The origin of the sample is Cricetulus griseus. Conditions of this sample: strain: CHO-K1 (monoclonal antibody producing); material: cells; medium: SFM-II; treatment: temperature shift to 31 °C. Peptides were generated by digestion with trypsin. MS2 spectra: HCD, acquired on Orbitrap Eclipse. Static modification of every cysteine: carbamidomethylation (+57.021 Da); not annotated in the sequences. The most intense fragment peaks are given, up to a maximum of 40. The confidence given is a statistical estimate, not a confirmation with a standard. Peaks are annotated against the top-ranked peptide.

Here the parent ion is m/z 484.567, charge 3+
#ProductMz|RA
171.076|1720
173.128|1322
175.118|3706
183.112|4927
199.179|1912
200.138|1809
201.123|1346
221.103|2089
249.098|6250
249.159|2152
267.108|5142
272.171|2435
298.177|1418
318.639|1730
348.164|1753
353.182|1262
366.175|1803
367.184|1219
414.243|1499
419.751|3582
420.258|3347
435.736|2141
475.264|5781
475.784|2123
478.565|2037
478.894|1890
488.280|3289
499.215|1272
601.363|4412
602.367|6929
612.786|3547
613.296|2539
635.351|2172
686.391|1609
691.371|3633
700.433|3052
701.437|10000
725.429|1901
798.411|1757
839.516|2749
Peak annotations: 488.280 is y6; 635.351 is y7; 798.411 is y8; 612.786 is y12^2; 201.123 is y2-17; 499.215 is b5-18; 318.639 is b6-18^2; 200.138 is a2; 478.565 is p-18^3; 478.894 is p-17^3
Candidates:
- QVSSDHYFAAGAAK [0.90]
Modified residues: none
Molecular formula: C64H94N18O21
Monoisotopic mass: 1450.6841 Da
Bonds covered: 4 of 13
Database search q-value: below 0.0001
Precursor neutral mass: 1450.679 Da
Order taken from the database: Q1-V2, S3-H6, A9-K14